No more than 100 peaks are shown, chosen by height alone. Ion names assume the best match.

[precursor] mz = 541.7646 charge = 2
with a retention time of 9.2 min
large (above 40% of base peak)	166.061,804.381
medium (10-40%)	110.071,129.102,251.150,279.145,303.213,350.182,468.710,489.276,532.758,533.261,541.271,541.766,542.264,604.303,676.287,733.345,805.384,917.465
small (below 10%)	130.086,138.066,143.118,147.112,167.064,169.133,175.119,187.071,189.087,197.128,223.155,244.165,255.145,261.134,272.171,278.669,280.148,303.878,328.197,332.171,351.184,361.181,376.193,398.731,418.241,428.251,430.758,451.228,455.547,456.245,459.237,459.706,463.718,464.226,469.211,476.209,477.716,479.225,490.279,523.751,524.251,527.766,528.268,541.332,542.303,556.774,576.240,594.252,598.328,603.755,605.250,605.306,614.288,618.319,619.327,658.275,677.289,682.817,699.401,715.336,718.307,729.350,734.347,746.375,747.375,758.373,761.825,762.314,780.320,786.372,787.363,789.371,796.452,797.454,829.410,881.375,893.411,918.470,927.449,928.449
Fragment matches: y1 at 147.112 | y2 at 303.213 | y3 at 418.241 | y4 at 489.276 | y5 at 604.303 | y6 at 733.345 | y7 at 804.381 | y8 at 917.465 | y8^2 at 459.237 | b1 at 166.061 | b2 at 279.145 | b3 at 350.182 | b4 at 479.225 | b5 at 594.252 | b7 at 780.320 | b8^2 at 468.710 | y1-H2O at 129.102 | y1-NH3 at 130.086 | y6-H2O at 715.336 | y7-H2O at 786.372 | y7-NH3 at 787.363 | b2-H2O at 261.134 | b3-H2O at 332.171 | b5-H2O at 576.240 | b8-H2O^2 at 459.706 | a1 at 138.066 | a2 at 251.150 | a4 at 451.228 | prec-H2O^2 at 532.758 | prec^2 at 541.766 | int(DA) at 187.071 | imm(H) at 110.071 | b1+i at 167.064 | b2+i at 280.148 | b3+i at 351.184 | b8^2+i at 469.211 | y4+i at 490.279 | prec-H2O^2+i at 533.261 | prec^2+i at 542.264 | y5+i at 605.306 | y6+i at 734.347 | y7+i at 805.384 | y8+i at 918.470
Hits:
  [+27.9949]-HIAEDADRK | 85%
  other | 15%
Modified residues: formylation on the N-terminus; Chemical formula: C44H71N15O17; Theoretical neutral mass: 1081.5152 Da; Precursor mass error: -0.5 ppm; Explained intensity: 73%; Precursor neutral mass: 1081.515 Da; Residues the ladder does not order: none

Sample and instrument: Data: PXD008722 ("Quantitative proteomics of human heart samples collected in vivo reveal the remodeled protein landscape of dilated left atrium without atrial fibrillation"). The sample derives from Homo sapiens. Sample conditions: material: right atrium biopsy; clinical group: mitral valve regurgitation; fraction: 2. The protein sample was treated with trypsin for digestion. Run on Q Exactive, fragmented with HCD.